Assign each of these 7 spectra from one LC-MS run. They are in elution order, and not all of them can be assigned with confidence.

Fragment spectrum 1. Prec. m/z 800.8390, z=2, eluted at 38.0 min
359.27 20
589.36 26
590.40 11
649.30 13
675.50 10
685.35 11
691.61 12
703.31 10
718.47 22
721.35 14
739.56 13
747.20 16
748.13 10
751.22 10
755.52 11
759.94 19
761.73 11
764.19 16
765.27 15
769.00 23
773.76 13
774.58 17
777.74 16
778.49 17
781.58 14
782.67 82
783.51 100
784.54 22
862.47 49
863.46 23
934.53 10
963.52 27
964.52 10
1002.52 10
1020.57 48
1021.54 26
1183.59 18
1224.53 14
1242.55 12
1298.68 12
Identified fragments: 359.27 = y3 +SPR, 589.36 = y5 +TE, 718.47 = y6 +E, 862.47 = y8 +GS, 963.52 = y9 +T, 1020.57 = y10 +G, 1183.59 = y11 +Y, 1298.68 = y12 +S[Formyl], 1242.55 = b13, 1002.52 = y10-H2O, 721.35 = b8-H2O, 1224.53 = b13-H2O, 590.40 = y5 M+1, 863.46 = y8 M+1, 964.52 = y9 M+1, 1021.54 = y10 M+1
Assignment: GGSTS[Formyl]YGTGSETESPR
Conf.: about even, 60%
Other contenders: [Formyl]-GGSTSYGTGSETESPR - less likely, 10%; GGS[Formyl]TSYGTGSETESPR - less likely, 10%

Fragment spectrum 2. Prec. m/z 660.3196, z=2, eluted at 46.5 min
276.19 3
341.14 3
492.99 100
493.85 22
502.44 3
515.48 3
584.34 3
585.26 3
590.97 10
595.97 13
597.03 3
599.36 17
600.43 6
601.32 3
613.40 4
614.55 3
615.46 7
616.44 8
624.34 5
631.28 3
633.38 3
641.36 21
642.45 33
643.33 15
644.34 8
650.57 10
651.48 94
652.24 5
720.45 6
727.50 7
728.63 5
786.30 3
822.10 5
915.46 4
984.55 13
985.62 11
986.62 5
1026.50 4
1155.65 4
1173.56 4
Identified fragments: nothing assigned
Assignment: none found

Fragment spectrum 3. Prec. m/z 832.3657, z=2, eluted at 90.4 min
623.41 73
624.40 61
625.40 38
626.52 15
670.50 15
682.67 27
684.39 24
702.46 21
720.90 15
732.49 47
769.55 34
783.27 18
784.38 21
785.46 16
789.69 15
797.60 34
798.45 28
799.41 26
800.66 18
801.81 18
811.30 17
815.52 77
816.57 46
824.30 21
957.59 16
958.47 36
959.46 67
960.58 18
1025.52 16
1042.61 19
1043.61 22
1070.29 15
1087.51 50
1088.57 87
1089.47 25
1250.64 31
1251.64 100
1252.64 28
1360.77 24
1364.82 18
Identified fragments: 623.41 = y5, 797.60 = y6 +C[Propionamide], 957.59 = y7 +C[Carbamidomethyl]
Assignment: TTVLYEC[Carbamidomethyl]C[Propionamide]PGYMR
Conf.: about even, 40%

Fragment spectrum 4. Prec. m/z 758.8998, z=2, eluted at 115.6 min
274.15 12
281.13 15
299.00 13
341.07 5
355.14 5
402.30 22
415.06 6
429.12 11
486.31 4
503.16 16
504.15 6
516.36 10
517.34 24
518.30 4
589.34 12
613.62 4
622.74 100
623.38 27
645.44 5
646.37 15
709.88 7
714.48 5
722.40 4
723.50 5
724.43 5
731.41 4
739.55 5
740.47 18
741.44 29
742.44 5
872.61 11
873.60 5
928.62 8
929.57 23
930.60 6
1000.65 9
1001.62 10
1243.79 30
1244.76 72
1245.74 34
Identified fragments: 402.30 = y4, 516.36 = y5 +N, 645.44 = y6 +E, 928.62 = y9 +GIL, 1243.79 = y12 +PFA, 622.74 = y12²⁺, 274.15 = b2 +VC[Propionamide], 518.30 = b4 +PF, 589.34 = b5 +A, 646.37 = b6 +G, 872.61 = b8 +IL, 1001.62 = b9 +E, 740.47 = y7-H2O, 731.41 = a7, 741.44 = b7-H2O or y7-NH3, 873.60 = b8 M+1
Assignment: VC[Propionamide]PFAGILENGAVR
Conf.: more likely than not, 75%

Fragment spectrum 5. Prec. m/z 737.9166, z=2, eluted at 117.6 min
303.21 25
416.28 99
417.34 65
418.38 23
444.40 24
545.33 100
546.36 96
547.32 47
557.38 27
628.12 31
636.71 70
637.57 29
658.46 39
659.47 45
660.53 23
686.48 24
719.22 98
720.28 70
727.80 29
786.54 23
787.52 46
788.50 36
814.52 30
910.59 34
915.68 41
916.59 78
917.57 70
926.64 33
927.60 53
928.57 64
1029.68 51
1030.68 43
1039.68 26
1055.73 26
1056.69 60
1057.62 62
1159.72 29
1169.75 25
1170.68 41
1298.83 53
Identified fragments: 303.21 = y3 +GVK, 416.28 = y4 +I, 659.47 = y6 +KD, 787.52 = y7 +Q, 915.68 = y8 +Q, 636.71 = y11²⁺ +QDL, 444.40 = b4, 557.38 = b5 +L, 1056.69 = b9, 1169.75 = b10 +I, 1039.68 = b9-NH3, 727.80 = prec-H2O²⁺, 660.53 = y6 M+1
Assignment: SLQDLQQKDIGVK picked at isotope +3
Conf.: less likely, 30%
Other contenders: NEISELTRLIQR picked at isotope +3 - less likely, 30%

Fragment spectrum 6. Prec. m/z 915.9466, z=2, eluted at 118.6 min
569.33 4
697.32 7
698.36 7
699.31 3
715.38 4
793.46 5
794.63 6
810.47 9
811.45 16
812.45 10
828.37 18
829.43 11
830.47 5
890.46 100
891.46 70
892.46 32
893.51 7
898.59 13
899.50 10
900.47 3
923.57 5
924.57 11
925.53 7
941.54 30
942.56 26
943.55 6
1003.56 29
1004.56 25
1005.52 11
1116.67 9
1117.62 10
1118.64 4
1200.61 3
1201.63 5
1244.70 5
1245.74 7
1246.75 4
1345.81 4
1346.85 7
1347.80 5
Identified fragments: 793.46 = y6, 890.46 = y7 +P, 1003.56 = y8 +L, 1116.67 = y9 +L, 1244.70 = y11 +GA, 1345.81 = y12 +T, 794.63 = y14²⁺ +EI, 715.38 = b7, 828.37 = b8 +L, 941.54 = b9 +L, 569.33 = b5-H2O, 697.32 = b7-H2O, 810.47 = b8-H2O, 811.45 = b8-NH3, 923.57 = b9-H2O, 924.57 = b9-NH3, 812.45 = b8-NH3 M+1, 829.43 = b8 M+1, 891.46 = y7 M+1, 925.53 = b9-NH3 M+1
Assignment: ENEITGALLPC[Propionamide]LDESR
Conf.: less likely, 35%

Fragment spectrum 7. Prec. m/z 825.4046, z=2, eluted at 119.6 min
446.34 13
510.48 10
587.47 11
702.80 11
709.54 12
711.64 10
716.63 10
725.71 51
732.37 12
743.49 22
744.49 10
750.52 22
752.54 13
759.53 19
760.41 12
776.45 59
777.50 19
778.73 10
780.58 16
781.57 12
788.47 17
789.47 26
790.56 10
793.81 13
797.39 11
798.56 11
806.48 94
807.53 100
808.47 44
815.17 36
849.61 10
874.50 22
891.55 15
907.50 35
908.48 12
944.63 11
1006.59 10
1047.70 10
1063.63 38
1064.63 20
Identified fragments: 776.45 = y6, 907.50 = y7 +M, 1006.59 = y8 +V, 1063.63 = y9 +G, 709.54 = y12²⁺ +LQI, 587.47 = b5, 743.49 = b7 +GV, 874.50 = b8 +M, 446.34 = a4, 744.49 = b7 M+1, 777.50 = y6 M+1, 908.48 = y7 M+1, 1064.63 = y9 M+1
Assignment: TMLQIGVMPM[Oxidation]LN[Deamidated]ER
Conf.: more likely than not, 65%

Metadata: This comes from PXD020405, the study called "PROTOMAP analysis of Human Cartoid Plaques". Species: Homo sapiens. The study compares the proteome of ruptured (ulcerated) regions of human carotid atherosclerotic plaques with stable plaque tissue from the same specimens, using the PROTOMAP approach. Conditions of this sample: material: carotid atherosclerotic plaque tissue; clinical group: carotid atherosclerosis; method: SDS-PAGE in-gel tryptic digest, label-free LC-MS/MS; fraction: gel band 8. Protein digestion was performed with trypsin. Fragmented using CID. Low-resolution MS/MS; allow 0.5 m/z on fragment masses.